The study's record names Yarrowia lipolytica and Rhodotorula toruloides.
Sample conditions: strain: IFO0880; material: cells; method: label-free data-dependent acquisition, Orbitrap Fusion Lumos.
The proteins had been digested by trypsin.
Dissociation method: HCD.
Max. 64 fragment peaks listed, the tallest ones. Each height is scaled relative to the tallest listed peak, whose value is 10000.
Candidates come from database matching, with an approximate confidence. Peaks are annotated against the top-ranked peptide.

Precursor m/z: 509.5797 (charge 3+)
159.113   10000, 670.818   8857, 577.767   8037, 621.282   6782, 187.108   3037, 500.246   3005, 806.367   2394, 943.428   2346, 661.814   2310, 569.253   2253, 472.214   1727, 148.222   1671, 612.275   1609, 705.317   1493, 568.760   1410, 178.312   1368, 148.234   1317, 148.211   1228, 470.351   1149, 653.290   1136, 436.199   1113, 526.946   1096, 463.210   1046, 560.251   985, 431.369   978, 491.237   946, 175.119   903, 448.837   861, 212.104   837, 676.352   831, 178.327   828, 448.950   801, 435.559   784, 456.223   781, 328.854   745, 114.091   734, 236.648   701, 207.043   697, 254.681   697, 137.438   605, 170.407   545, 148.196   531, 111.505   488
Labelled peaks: 175.119: y1 +R, 705.317: y6, 806.367: y7 +T, 943.428: y8 +H, 472.214: y8(2+), 577.767: y10(2+) +PN, 621.282: y11(2+) +S, 670.818: y12(2+) +V, 187.108: b2 +SV, 463.210: y8-18(2+), 568.760: y10-18(2+), 569.253: y10-17(2+), 661.814: y12-18(2+), 159.113: a2, 212.104: PN internal
Assignment: SVVSPNHTSEQGER, 99%
Mods: none
Chemical formula: C61H99N21O25
Calculated mass: 1525.7121 Da
Error: +3.4 ppm
Backbone bonds with an ion: 7 of 13
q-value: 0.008
Protein: RHTO0S01e04676g1_1 (RHTO0S_01e04676g, A0A061ADN6)
Residues: 10-23
Organism: Rhodotorula toruloides
Observed mass: 1525.717 Da
Order not fixed by the main ion series: S1-V2, P5-N6, S9-E13